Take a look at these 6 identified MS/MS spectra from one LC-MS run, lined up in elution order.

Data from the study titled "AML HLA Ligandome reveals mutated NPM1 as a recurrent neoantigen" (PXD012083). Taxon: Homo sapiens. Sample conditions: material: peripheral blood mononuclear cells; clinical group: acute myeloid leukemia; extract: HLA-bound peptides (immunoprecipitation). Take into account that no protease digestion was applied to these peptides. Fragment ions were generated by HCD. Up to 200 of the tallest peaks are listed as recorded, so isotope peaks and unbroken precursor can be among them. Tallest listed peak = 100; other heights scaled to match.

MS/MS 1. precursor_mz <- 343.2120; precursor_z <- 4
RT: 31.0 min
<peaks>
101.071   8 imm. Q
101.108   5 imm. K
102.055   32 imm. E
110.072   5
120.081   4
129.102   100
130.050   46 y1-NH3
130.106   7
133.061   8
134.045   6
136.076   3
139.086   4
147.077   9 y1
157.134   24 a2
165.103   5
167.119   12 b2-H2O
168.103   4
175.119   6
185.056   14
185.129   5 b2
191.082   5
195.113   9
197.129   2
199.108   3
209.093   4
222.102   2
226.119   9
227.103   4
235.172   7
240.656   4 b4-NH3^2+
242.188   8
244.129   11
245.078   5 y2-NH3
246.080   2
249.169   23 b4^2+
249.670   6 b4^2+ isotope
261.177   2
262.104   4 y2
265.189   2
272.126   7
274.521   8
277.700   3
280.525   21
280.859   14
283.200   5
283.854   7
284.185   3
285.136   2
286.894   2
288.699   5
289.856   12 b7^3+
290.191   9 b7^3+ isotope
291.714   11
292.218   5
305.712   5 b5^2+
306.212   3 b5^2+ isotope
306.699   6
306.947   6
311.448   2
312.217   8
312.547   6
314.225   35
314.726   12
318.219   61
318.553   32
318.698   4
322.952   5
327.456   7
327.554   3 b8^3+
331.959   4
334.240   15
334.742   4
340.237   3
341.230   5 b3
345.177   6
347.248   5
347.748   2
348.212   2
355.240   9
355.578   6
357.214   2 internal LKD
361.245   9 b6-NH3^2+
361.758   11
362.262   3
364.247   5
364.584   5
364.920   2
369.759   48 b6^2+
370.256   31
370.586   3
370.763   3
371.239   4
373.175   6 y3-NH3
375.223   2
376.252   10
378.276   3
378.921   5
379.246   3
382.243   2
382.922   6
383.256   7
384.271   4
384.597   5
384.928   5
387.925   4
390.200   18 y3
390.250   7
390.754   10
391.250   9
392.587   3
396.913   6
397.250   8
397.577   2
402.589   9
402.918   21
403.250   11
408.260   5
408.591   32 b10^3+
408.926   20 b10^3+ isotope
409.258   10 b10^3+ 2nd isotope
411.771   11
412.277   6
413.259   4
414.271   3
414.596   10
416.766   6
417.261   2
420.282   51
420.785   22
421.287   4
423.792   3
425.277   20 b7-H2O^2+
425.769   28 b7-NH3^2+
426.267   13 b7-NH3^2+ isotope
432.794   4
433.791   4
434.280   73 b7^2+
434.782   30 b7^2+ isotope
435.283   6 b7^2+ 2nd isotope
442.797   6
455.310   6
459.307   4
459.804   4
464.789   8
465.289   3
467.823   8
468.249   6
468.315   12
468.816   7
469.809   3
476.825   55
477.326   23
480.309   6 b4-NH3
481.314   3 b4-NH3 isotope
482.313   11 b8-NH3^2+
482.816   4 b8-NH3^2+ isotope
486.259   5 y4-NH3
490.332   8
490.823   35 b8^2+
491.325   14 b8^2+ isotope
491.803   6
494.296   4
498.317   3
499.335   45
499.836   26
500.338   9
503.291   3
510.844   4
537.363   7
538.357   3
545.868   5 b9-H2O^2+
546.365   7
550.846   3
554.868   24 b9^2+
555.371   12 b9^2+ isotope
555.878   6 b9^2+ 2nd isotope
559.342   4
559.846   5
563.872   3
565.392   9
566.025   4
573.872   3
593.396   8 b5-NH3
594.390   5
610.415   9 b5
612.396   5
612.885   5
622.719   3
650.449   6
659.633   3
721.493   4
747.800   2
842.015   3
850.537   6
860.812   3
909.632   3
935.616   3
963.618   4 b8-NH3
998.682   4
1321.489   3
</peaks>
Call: AIRRLKELKDQ
Probability: 99%

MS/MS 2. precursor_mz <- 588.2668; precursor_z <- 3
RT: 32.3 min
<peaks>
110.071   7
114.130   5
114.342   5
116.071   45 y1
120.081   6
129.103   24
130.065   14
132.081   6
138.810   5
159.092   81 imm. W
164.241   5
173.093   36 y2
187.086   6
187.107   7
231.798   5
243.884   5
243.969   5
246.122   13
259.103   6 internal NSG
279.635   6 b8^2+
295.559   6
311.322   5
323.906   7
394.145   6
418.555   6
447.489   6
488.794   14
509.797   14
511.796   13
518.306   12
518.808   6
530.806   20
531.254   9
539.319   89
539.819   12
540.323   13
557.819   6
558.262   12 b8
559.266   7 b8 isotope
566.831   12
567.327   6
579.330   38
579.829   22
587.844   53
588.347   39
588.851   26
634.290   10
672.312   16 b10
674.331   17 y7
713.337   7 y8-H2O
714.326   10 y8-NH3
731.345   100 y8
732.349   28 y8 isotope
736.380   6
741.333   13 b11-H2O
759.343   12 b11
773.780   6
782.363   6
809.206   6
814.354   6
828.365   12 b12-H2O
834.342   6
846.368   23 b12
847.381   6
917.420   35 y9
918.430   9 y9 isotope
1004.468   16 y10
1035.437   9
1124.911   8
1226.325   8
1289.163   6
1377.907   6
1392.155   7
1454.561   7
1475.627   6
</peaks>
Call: KSGGGGGGGGSSWGGRSNSGP
Probability: 90%

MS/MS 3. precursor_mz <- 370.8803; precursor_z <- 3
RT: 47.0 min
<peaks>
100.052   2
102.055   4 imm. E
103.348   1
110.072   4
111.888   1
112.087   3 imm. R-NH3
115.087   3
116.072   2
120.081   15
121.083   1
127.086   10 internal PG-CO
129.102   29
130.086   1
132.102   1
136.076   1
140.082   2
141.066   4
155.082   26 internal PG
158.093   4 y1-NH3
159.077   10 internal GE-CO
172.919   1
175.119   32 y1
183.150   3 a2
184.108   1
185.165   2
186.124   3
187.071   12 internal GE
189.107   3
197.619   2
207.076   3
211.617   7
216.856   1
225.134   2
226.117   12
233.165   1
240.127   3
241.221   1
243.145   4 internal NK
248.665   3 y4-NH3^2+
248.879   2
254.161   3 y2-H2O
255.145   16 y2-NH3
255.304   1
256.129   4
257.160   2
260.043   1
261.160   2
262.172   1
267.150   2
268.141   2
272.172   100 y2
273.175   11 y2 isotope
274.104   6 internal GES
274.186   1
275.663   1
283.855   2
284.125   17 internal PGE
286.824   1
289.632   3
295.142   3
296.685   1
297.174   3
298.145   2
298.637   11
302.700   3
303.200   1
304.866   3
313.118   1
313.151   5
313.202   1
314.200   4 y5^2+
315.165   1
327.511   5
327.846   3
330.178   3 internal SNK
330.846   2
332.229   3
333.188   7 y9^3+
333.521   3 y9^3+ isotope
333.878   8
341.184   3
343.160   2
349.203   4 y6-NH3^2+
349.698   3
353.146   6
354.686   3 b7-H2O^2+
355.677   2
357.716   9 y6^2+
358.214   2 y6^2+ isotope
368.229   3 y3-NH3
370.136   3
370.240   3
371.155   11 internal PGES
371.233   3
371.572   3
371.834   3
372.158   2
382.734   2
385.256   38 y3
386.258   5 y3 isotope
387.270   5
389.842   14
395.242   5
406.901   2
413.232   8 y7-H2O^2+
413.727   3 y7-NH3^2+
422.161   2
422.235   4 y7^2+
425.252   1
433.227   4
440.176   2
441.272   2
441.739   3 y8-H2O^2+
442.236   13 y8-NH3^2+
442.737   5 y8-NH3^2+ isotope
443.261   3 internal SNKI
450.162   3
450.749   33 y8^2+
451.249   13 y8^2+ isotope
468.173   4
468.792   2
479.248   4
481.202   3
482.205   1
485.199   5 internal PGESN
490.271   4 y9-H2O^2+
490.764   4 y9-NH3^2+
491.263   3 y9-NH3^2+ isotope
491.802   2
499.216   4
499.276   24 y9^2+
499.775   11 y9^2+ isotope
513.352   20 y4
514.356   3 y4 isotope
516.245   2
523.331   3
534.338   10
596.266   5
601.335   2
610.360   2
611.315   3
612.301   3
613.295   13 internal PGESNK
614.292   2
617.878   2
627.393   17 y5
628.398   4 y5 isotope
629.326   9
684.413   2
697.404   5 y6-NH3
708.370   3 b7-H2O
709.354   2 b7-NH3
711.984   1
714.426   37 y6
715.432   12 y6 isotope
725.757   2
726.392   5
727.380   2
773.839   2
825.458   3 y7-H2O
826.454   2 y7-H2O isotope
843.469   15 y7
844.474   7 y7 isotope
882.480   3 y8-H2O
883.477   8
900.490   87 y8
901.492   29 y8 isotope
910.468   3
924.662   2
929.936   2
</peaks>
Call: LPGESNKIPR
Probability: 99%

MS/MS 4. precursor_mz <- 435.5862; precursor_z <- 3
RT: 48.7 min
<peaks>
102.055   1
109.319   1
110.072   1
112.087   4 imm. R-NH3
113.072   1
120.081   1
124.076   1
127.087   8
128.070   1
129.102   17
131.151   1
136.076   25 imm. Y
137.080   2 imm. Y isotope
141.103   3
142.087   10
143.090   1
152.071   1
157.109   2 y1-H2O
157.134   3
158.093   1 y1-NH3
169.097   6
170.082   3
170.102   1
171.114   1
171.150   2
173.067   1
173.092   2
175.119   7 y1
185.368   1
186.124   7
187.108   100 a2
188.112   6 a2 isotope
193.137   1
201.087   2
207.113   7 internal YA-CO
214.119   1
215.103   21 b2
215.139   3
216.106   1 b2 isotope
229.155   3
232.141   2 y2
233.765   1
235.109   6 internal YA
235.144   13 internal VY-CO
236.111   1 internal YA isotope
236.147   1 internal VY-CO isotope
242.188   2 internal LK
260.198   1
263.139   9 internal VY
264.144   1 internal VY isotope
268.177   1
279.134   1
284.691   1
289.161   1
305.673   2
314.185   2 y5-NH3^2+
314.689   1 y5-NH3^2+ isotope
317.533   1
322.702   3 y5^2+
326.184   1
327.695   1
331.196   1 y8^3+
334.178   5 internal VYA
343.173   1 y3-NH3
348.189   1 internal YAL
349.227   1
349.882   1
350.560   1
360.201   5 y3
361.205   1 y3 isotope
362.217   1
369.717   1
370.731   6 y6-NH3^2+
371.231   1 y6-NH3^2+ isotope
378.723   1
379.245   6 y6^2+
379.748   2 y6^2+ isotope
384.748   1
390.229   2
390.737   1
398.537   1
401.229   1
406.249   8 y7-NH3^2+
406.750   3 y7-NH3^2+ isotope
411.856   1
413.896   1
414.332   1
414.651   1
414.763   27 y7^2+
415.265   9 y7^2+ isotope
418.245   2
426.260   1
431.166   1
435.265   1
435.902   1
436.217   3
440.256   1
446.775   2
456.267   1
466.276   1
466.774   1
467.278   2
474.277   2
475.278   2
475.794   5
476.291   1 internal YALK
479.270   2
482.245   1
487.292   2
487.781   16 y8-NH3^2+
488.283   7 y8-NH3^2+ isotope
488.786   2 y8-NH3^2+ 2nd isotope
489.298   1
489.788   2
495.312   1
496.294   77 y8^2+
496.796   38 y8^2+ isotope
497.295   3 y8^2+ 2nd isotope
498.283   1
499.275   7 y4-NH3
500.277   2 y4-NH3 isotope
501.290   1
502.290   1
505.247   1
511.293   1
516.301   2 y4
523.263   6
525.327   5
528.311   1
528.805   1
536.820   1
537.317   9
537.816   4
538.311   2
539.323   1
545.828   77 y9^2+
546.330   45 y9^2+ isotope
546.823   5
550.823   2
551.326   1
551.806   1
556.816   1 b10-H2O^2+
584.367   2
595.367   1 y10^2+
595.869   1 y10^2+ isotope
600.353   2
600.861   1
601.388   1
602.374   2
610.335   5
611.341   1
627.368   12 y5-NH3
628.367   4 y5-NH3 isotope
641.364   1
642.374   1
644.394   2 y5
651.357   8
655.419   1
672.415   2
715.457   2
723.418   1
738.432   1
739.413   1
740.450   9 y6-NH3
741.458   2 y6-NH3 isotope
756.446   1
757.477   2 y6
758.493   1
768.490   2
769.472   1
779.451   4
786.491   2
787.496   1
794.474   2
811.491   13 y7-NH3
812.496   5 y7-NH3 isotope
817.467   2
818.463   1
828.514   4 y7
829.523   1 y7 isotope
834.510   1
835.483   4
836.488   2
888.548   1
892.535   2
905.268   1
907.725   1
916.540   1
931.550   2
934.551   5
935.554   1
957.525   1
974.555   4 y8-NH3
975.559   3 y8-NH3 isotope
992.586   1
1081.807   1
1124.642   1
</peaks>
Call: DVVYALKRQGR
Probability: 99%

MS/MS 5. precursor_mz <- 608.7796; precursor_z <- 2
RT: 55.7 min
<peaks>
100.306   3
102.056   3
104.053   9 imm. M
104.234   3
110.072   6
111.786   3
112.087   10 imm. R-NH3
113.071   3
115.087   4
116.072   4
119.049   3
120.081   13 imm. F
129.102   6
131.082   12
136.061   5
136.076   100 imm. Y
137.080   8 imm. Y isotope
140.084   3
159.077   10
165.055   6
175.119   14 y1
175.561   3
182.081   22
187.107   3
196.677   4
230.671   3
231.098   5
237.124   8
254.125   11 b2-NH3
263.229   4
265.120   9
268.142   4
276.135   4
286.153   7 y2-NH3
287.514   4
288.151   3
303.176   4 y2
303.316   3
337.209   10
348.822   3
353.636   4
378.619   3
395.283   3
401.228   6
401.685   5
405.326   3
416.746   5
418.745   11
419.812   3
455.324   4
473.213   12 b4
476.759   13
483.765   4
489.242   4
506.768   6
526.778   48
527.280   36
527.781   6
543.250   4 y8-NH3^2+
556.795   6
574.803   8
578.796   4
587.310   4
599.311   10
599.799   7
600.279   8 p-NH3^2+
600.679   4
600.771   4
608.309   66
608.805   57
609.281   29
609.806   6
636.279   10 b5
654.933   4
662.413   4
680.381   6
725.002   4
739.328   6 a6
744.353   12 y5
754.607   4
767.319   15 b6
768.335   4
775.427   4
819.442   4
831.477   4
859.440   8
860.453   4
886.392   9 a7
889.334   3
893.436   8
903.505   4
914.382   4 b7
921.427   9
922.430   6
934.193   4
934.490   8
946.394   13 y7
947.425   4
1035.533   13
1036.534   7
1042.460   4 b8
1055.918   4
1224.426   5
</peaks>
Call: NRSDYMFQR
Probability: 99%

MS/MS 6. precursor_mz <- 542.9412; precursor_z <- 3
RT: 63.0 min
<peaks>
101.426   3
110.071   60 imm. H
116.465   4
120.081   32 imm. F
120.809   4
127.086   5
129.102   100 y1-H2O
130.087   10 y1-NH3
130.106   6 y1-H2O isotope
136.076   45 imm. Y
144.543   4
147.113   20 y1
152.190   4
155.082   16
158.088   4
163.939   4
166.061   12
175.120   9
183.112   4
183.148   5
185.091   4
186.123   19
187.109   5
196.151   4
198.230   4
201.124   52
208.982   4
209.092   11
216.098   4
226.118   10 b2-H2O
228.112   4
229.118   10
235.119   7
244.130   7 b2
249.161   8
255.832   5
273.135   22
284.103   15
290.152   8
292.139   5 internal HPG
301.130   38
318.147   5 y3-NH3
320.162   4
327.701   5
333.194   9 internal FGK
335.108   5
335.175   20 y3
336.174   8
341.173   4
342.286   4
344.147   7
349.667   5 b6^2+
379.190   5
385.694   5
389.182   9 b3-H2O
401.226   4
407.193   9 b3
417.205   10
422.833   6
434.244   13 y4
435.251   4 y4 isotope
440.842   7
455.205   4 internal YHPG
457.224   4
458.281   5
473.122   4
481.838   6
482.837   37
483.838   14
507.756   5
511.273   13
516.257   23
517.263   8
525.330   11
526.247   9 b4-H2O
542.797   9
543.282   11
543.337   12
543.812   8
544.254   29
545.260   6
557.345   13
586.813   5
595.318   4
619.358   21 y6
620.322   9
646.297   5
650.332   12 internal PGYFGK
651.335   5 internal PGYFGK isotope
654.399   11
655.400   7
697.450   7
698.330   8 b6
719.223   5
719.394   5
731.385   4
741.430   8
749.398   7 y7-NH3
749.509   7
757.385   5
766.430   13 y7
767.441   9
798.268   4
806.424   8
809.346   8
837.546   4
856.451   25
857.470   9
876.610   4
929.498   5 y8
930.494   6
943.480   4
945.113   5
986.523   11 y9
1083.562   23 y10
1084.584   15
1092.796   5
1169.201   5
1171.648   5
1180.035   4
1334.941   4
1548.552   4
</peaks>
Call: DKYHPGYFGKVGMK
Probability: 99%